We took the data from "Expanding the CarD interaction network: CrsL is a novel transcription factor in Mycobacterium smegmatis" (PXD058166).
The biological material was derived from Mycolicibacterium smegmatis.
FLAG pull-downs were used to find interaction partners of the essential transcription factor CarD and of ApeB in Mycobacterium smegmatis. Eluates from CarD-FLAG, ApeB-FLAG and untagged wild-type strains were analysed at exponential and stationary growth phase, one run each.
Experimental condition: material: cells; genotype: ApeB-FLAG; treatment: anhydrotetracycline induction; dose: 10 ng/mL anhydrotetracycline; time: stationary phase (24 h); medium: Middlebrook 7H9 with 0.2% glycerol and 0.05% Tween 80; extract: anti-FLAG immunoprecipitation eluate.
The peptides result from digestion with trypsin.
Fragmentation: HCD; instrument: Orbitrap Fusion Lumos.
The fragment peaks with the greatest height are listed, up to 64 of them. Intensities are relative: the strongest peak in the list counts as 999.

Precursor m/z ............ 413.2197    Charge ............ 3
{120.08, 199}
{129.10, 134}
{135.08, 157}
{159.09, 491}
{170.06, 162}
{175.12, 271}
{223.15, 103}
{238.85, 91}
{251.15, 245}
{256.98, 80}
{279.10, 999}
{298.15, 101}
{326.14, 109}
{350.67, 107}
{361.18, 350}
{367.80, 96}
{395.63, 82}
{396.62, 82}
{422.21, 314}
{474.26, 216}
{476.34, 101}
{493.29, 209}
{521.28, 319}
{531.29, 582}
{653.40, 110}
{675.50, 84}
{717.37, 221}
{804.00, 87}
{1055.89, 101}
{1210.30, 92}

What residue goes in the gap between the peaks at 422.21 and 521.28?
The peaks are 99.07 apart, matching valine (V) with residue mass 99.07.

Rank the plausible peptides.
HLNGVWGLGER [99%]

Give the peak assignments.
ion	m/z
y5	531.29
imm(W)	159.09
y3	361.18
b5	521.28
b4	422.21
y1	175.12
b2	251.15
y6	717.37
y4	474.26
a5	493.29
y6-NH3++	350.67
a2	223.15

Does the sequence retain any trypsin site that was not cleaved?
It has none.

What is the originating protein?
Probable M18 family aminopeptidase 2 (apeB, I7FLC6), residues 168 to 178.

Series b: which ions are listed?
b2, b4 and b5.